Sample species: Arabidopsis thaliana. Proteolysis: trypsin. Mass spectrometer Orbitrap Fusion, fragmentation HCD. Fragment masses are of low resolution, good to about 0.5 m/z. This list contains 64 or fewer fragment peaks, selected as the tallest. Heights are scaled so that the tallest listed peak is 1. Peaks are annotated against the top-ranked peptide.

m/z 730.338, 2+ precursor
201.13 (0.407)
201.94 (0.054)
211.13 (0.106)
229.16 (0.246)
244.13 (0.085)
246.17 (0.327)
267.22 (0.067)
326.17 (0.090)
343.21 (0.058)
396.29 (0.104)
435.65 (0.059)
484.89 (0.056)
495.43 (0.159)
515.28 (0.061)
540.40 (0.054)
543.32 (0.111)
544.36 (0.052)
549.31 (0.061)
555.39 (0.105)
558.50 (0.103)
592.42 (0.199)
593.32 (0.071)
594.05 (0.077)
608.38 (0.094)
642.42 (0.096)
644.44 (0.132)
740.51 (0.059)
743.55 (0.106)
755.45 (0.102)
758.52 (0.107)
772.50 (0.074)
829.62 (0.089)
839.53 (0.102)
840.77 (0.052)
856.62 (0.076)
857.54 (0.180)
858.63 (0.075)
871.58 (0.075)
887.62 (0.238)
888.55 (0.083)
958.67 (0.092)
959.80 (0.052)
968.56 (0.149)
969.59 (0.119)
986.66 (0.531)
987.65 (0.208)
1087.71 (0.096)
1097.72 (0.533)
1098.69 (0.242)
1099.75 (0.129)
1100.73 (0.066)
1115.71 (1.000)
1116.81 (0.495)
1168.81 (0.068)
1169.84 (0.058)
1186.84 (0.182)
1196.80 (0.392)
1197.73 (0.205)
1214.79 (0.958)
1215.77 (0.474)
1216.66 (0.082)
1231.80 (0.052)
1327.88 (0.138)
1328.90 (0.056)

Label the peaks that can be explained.
| m/z | ion |
|---|---|
| 1115.71 | b9 |
| 1214.79 | b10 |
| 1097.72 | b9-H2O |
| 986.66 | b8 |
| 1215.77 | b10 13C |
| 1196.80 | b10-H2O |
| 246.17 | y2 |
| 887.62 | y7 |
| 987.65 | b8 13C |
| 857.54 | b7 |
| 968.56 | b8-H2O |
| 1327.88 | b11 |
| 555.39 | b5-H2O |
| 558.50 | b9²⁺ |
| 839.53 | b7-H2O |
| 1087.71 | a9 |
| 958.67 | a8 |
| 829.62 | a7 |
| 888.55 | y7 13C |
| 858.63 | b7 13C |
| 740.51 | y6 |
| 1328.90 | b11 13C |
| 1231.80 | y10 |

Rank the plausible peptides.
EVDQTFHEEVIN
Reliability: 99%

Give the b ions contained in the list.
b7, b8, b9, b10 and b11.

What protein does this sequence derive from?
Putative clathrin assembly protein At5g35200 (At5g35200, Q9LHS0), residues 105 to 116; number of other genes with the same peptide: 2.

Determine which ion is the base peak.
That's b9 at m/z 1115.71, in other words the first 9 residues (EVDQTFHEE), charge 1+.

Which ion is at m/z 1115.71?
m/z 1115.71 is identified as b9, representing the first 9 residues (EVDQTFHEE), charge 1+.